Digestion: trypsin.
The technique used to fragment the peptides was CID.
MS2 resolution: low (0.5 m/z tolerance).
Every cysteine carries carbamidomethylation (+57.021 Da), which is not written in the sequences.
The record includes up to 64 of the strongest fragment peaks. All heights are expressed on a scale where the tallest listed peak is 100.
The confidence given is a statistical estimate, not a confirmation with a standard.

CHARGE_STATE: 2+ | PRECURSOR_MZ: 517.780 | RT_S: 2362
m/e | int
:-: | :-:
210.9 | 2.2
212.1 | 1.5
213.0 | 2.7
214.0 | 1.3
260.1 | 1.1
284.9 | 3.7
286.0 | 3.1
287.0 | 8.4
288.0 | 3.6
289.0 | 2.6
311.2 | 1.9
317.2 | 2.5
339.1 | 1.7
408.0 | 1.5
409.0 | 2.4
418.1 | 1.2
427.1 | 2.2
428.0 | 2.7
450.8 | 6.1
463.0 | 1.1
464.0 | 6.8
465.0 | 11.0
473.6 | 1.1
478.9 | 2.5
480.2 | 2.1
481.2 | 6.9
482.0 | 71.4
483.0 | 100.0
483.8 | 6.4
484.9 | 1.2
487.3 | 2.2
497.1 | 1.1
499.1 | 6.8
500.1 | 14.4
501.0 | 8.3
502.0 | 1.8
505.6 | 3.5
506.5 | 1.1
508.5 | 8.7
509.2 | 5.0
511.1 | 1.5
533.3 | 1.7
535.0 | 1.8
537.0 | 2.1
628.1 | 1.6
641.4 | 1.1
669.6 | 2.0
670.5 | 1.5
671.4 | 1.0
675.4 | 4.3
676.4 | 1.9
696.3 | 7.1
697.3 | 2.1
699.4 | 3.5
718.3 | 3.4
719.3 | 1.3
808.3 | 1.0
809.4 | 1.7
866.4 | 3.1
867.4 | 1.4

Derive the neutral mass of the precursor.
The value is 1033.545 Da, the product of (m/z − 1.00728) and 2.

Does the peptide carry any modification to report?
Nope.

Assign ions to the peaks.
{"317.2": "y3 +IGK", "696.3": "y6 +YTD", "866.4": "y8 +GL", "482.0": "y9^2 +P", "718.3": "b7", "508.5": "p-18^2", "697.3": "y6 iso1", "719.3": "b7 iso1", "867.4": "y8 iso1"}

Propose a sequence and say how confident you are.
APGLYTDIGK [99%]

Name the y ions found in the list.
y3, y6, y8 and y9.

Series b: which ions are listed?
b7.